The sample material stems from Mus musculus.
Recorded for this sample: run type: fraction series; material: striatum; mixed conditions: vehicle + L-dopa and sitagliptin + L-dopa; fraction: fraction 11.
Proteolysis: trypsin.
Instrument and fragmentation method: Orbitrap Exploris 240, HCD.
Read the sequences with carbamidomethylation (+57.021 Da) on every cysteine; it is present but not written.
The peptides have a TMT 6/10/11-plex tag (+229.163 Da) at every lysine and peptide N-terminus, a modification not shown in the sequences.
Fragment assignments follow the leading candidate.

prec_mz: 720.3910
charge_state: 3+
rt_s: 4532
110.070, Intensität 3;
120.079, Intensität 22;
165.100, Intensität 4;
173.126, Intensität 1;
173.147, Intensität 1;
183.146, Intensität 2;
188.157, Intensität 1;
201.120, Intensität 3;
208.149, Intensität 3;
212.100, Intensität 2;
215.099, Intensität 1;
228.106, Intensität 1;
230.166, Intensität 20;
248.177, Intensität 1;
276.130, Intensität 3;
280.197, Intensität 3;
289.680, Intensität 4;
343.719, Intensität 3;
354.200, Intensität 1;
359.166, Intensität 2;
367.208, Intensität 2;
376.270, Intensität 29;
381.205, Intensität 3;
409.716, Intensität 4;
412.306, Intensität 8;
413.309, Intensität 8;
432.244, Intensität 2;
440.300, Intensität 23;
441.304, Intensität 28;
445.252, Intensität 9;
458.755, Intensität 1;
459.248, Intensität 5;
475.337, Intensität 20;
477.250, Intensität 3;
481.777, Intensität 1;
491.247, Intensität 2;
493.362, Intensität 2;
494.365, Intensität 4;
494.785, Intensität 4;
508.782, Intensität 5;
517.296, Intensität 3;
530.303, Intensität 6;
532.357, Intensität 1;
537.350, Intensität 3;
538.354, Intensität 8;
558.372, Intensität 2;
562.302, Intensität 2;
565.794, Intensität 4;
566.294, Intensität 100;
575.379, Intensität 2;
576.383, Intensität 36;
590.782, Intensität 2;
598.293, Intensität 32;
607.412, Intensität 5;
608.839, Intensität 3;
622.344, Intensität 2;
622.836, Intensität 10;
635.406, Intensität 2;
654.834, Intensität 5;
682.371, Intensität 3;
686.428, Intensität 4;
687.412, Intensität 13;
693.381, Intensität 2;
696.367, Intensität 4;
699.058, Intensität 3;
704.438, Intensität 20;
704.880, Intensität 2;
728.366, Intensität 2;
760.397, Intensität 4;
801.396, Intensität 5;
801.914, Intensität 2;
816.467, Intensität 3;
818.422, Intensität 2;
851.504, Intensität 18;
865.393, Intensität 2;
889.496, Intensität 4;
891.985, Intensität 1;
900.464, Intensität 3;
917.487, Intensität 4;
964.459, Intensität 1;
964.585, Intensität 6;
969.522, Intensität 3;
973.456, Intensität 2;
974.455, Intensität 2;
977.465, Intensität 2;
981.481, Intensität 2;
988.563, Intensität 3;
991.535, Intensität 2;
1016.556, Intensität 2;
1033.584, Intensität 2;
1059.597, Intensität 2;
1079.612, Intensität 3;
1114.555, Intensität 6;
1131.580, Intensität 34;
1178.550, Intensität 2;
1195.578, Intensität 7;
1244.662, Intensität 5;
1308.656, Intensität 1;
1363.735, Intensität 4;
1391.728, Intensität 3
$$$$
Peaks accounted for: Imm-F 120.079 | whole tag 230.166 | y4-H2O 2+ 343.719 | y1 376.270 | y2 475.337 | b6 2+ 491.247 | y3-H2O 558.372 | y3 576.383 | b8 2+ 598.293 | b9 2+ 654.834 | y4-H2O 686.428 | y4-NH3 687.412 | precursor-CH4SO 3+ 699.058 | y4 704.438 | b10 2+ 728.366 | b5-CH4SO 818.422 | y5 851.504 | b5-NH3 865.393 | y13 2+ 891.985 | b6-CH4SO 917.487 | b6-NH3 964.459 | y6 964.585 | b6 981.481 | b7-CH4SO 1016.556 | y7 1079.612 | b8-CH4SO 1131.580 | b8-NH3 1178.550 | b8 1195.578 | b9-CH4SO 1244.662 | b9 1308.656 | b10-CH4SO 1391.728
Possible sequences:
#1 M[+15.9949]RYEGVVDIFQTVK: firm, 99%
Chemical formula: C92[13C]8H161N21[15N]2O27S
Calculated monoisotopic mass: 2158.1862 Da
Precursor error: -16.2 ppm
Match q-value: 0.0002
Observed mass: 2158.151 Da
Order not fixed by the main ion series: R2-V6